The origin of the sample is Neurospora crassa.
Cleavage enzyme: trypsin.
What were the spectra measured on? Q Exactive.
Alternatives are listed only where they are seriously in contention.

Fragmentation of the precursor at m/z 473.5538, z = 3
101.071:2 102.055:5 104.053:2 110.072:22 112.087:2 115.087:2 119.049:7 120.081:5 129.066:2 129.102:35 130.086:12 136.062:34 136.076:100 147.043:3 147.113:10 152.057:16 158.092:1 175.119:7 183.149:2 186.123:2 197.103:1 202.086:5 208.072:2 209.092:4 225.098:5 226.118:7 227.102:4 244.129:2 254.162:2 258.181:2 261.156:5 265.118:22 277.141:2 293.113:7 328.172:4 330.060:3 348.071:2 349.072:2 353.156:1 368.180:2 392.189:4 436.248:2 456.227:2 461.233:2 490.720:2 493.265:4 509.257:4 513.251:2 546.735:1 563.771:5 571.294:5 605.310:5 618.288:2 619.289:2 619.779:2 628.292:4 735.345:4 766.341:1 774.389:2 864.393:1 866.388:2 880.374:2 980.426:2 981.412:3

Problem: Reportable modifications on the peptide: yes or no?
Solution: No.

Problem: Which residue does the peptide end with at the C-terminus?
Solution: K = lysine.

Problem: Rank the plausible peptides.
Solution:
- YETNHRPEMNK, very strong, 99%

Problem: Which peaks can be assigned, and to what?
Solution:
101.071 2 none
102.055 5 Imm-E
104.053 2 Imm-M
110.072 22 Imm-H
112.087 2 Imm-R-NH3
115.087 2 none
119.049 7 none
120.081 5 none
129.066 2 none
129.102 35 y1-H2O
130.086 12 y1-NH3
136.062 34 none
136.076 100 Imm-Y
147.043 3 none
147.113 10 y1
152.057 16 none
158.092 1 none
175.119 7 none
183.149 2 none
186.123 2 none
197.103 1 none
202.086 5 none
208.072 2 none
209.092 4 PE-H2O internal
225.098 5 none
226.118 7 none
227.102 4 PE internal
244.129 2 y2-NH3
254.162 2 RP internal
258.181 2 none
261.156 5 y2
265.118 22 a2
277.141 2 none
293.113 7 b2
328.172 4 none
330.060 3 none
348.071 2 none
349.072 2 none
353.156 1 TNH internal
368.180 2 none
392.189 4 y3
436.248 2 none
456.227 2 y7²⁺
461.233 2 none
490.720 2 none
493.265 4 none
509.257 4 TNHR internal
513.251 2 y8²⁺
546.735 1 none
563.771 5 y9²⁺
571.294 5 none
605.310 5 none
618.288 2 y5
619.289 2 y10-H2O²⁺
619.779 2 y10-NH3²⁺
628.292 4 y10²⁺
735.345 4 none
766.341 1 none
774.389 2 y6
864.393 1 none
866.388 2 none
880.374 2 none
980.426 2 none
981.412 3 none

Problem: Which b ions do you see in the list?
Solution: b2.

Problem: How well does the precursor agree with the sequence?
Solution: Theoretical m/z 473.5542; mass error -0.9 ppm.

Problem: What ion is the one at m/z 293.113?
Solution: The peak at m/z 293.113 belongs to b2, i.e. the first 2 residues (YE), charge 1+.

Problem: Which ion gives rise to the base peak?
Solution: m/z 136.076 is Imm-Y: the immonium ion of tyrosine.